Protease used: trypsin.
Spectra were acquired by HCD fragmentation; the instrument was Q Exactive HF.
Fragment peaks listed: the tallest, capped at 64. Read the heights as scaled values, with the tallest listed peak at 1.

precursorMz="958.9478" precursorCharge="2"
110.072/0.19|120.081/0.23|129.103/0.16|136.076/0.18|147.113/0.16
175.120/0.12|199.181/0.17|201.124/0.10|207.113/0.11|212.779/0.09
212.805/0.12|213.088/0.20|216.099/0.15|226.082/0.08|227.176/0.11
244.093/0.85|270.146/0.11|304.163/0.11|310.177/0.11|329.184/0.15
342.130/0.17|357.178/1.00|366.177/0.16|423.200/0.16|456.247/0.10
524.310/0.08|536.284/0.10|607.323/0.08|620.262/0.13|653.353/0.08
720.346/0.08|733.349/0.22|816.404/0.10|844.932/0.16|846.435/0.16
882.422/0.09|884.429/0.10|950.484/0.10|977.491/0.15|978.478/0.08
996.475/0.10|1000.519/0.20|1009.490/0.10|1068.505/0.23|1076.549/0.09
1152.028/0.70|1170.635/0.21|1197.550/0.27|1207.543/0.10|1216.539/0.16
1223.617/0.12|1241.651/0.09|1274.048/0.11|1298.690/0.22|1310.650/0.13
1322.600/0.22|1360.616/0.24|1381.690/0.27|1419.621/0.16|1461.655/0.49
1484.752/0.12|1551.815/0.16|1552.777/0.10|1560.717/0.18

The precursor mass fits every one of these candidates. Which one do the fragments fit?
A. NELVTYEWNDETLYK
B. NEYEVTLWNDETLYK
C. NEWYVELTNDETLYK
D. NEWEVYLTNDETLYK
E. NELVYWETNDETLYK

A; NELVTYEWNDETLYK. Totals of matched b and y ions: 13 for A, 8 for B, 6 for C, 6 for D and 10 for E.

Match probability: 99%
Ion assignments: 129.103 -> y_1-H2O | 136.076 -> immonium Y | 147.113 -> y_1 | 216.099 -> a_2 | 226.082 -> b_2-H2O | 244.093 -> b_2 | 310.177 -> y_2 | 329.184 -> a_3 | 357.178 -> b_3 | 456.247 -> b_4 | 524.310 -> y_4 | 653.353 -> y_5 | 882.422 -> y_7 | 1068.505 -> y_8 | 1197.550 -> y_9 | 1360.616 -> y_10 | 1461.655 -> y_11 | 1560.717 -> y_12
Likely co-fragmented peptide: FSPDEPVFRPDGNSC(+57.02)YYILSNDER, 3+, precursor 959.77. Ions: 175.120 -> y_1 | 304.163 -> y_2 | 620.262 -> y_5 | 733.349 -> y_6 | 846.435 -> y_7 | 1419.621 -> y_11